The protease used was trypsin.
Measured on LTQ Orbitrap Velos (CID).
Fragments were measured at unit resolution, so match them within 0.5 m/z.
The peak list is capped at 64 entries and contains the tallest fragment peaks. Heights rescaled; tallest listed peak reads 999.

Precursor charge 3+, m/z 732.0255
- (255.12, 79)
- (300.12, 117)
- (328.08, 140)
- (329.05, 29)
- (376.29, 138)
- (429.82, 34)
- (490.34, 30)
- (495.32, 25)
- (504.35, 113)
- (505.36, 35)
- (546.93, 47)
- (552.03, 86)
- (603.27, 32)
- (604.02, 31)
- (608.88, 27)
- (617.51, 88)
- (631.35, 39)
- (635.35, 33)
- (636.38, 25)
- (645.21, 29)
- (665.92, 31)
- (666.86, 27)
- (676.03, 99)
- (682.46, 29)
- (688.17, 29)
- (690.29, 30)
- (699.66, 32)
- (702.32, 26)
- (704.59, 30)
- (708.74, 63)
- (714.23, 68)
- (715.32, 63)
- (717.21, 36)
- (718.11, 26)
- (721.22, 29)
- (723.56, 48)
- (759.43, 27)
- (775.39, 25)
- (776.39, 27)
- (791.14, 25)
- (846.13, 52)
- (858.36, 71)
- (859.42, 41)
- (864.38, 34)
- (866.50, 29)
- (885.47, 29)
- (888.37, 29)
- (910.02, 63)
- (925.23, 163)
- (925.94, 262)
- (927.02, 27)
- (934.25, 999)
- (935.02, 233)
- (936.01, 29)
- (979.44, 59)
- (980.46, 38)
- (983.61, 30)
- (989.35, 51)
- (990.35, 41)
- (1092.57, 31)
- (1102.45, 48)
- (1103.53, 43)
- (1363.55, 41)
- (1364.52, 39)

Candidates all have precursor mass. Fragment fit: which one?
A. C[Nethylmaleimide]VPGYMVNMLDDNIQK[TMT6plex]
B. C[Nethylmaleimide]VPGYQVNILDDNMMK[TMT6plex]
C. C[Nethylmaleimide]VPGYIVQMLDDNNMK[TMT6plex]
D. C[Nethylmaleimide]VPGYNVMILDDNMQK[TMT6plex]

Answer: D
Ion types: b and y; matched: 13 for A, 7 for B, 7 for C and 20 for D.

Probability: 99%
Fragment ions:
934.25	y14²⁺
925.94	y14-NH3²⁺
925.23	y14-H2O²⁺
328.08	b2
376.29	y1
300.12	a2
504.35	y2
552.03	b9²⁺
858.36	b7
910.02	b15²⁺
979.44	y6
989.35	b8
1102.45	b9
859.42	b7+i
990.35	b8+i
980.46	y6+i
505.36	y2+i
864.38	y5
635.35	y3
603.27	y8²⁺
665.92	b11²⁺
1092.57	y7
983.61	y15²⁺
885.47	y13²⁺
645.21	b5
759.43	b6
495.32	b8²⁺
775.39	y11²⁺